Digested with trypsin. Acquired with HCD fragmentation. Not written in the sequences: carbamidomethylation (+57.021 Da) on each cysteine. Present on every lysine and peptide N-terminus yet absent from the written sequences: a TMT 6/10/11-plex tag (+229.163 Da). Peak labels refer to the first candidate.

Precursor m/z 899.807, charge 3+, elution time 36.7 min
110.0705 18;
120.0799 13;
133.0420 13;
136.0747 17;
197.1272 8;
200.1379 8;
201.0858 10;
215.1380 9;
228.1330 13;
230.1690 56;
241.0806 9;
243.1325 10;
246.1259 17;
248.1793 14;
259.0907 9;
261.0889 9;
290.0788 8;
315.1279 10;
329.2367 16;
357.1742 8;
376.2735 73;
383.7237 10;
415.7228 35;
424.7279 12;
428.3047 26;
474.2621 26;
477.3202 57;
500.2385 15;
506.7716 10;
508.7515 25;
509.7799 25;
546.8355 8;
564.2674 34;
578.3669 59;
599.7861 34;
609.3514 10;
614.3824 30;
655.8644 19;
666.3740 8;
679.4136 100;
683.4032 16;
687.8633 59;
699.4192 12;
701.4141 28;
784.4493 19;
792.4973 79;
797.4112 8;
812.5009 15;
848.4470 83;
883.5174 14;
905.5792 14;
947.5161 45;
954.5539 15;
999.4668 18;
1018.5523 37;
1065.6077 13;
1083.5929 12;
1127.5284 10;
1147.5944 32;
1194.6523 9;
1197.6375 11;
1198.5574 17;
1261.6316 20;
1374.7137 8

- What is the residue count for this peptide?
  Its length is 19 residues.

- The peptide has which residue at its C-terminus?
  It is lysine (K).

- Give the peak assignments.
  y_1 (376.2735), y_2 (477.3202), y_3 (578.3669), y_4 (679.4136), y_5 (792.4973), y_6 (905.5792), y_7 (1065.6077), y_8 (1194.6523), b_1 (329.2367), b_2 (428.3047), b_3 (614.3824), b_4 (701.4141), b_5 (848.4470), b_6 (947.5161), b_7 (1018.5523), b_8 (1147.5944), b_9 (1261.6316), b_10 (1374.7137), b_4-18 (683.4032), b_5-64 (784.4493), b_6-64 (883.5174), b_7-64 (954.5539), b_8-64 (1083.5929), b_9-64 (1197.6375), int IT-18 (197.1272), int NL-28 (200.1379), int AE (201.0858), int IT (215.1380), int NL (228.1330), int EE-18 (241.0806), int LE (243.1325), int EE (259.0907), int EC (290.0788), int AEN (315.1279), int ENL (357.1742), immonium C(cam) (133.0420), tag ion (230.1690)

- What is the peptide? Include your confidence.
  * VVWSM[Oxidation]VAENLEECIITTTK: confident

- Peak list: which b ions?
  b1, b2, b3, b4, b5, b6, b7, b8, b9 and b10.

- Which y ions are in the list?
  y1, y2, y3, y4, y5, y6, y7 and y8.